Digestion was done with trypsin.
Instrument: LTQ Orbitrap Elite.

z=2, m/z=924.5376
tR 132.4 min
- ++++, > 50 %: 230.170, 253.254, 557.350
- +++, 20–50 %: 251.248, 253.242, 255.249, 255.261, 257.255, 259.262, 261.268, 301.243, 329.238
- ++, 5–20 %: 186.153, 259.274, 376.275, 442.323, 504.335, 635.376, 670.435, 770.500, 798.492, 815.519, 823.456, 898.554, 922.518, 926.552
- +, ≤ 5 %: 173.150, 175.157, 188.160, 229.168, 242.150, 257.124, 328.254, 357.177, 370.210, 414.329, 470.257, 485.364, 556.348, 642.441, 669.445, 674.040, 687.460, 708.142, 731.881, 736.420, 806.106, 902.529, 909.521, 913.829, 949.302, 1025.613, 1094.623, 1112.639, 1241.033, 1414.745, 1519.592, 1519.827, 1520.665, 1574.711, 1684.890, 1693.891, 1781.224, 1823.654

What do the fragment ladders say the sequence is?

With m/z 924.5376 and charge 2+, the precursor has a neutral mass of 1847.061 Da.

y series, C-terminal end first, starting from the mass of water plus a proton (19.018):
y1 376.275: +357.257 = K(+229.16)
y2 504.335: +128.060 = Q
y3 635.376: +131.041 = M
y4 736.420: +101.044 = T
y5 823.456: +87.036 = S
y6 922.518: +99.062 = V
y? 1519.827: +597.309 = residues not identified by this step
Whole peptide (MH+) minus the last y ion: 328.24 = V with the terminal +229.16

Here is the b series, read from the N-terminus and starting from a proton (1.007):
b1 329.238: +328.231 = V with the terminal +229.16
b2 442.323: +113.085 = L/I
b3 557.350: +115.027 = D
b4 670.435: +113.085 = L/I
b5 798.492: +128.057 = Q
b6 926.552: +128.060 = Q
b7 1025.613: +99.061 = V

The spectrum is assigned to (+229.16)-VLDLQQVSTMQK(+229.16), calculated mass 1847.059 Da. The ladders do not distinguish L from I.

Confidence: 0.99
Peak identities:
- 230.170: tag ion
- 301.243: a1
- 329.238: b1
- 357.177: DLQ internal
- 370.210: LQQ internal
- 376.275: y1
- 414.329: a2
- 442.323: b2
- 504.335: y2
- 557.350: b3
- 635.376: y3
- 642.441: a4
- 670.435: b4
- 736.420: y4
- 770.500: a5
- 798.492: b5
- 823.456: y5
- 898.554: a6
- 909.521: b6-NH3
- 922.518: y6
- 926.552: b6
- 1025.613: b7
- 1519.827: y11